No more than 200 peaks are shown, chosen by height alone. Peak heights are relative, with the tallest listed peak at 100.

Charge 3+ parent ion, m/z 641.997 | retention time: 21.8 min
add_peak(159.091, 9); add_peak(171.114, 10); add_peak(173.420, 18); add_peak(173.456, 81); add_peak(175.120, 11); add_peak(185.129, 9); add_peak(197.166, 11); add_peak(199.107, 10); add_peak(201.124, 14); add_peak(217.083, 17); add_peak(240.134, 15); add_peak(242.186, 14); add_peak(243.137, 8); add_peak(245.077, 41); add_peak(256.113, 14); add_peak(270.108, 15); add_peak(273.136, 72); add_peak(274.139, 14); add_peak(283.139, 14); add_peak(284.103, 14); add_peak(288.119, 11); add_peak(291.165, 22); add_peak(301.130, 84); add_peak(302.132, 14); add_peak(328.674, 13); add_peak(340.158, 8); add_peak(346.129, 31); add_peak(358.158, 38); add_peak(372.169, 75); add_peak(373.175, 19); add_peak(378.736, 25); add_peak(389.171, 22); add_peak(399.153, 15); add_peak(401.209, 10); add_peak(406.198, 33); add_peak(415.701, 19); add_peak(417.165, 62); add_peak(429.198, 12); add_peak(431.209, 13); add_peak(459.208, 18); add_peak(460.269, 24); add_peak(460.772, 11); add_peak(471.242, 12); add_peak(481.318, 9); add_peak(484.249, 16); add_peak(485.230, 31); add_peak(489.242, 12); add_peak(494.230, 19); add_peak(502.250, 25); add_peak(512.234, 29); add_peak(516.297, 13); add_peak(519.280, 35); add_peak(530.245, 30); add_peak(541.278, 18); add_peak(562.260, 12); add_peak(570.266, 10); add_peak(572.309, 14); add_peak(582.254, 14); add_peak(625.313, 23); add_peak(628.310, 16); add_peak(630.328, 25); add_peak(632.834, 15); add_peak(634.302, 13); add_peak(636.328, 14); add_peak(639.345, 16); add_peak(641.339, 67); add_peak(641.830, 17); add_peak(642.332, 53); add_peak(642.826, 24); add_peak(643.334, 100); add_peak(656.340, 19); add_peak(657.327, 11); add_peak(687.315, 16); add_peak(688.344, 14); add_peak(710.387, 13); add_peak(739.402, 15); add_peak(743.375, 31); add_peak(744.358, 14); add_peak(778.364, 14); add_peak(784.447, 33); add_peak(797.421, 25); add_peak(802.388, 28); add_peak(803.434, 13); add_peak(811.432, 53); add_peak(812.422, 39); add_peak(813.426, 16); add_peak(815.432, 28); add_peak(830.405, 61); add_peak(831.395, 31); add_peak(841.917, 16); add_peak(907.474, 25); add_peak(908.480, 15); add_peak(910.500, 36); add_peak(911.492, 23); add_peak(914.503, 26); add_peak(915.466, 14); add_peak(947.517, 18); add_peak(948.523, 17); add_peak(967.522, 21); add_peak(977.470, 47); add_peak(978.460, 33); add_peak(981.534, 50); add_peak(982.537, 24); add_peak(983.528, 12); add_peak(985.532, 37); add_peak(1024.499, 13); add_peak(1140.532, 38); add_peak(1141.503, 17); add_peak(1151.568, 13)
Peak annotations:
  242.186 b2+
  291.165 y3+
  328.674 y6++
  373.175 internal IDGS
  389.171 y4-NH3+
  406.198 y4+
  415.701 y8++
  481.318 b4-H2O+
  489.242 y9++
  502.250 y5-NH3+
  519.280 y5+
  562.260 y10-NH3++
  636.328 parent-NH3+++
  656.340 y6+
  743.375 y7+
  784.447 b7+
  830.405 y8+
  841.917 y15++
  947.517 b8+
  948.523 b8+ 13C
  977.470 y9+
  1140.532 y10+
Putative peptide: KIKEEGVYFSSHIDGSK 99%
Mods: none; Monoisotopic mass: 1922.9738 Da; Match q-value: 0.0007; Protein match: Queuine tRNA-ribosyltransferase (tgt, Q8RDN0); Taxon: Fusobacterium nucleatum; Neutral mass: 1922.969 Da; Order not shown by the fragments: K1-I2, K3-V7, G15-K17

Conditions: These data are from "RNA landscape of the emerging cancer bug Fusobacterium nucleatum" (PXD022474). Sampled organism(s): Fusobacterium nucleatum subsp. nucleatum ATCC 23726. Recorded for this sample: strain: ATCC 23726. The proteins were cleaved with trypsin. MS/MS on Orbitrap Fusion, fragmentation by HCD.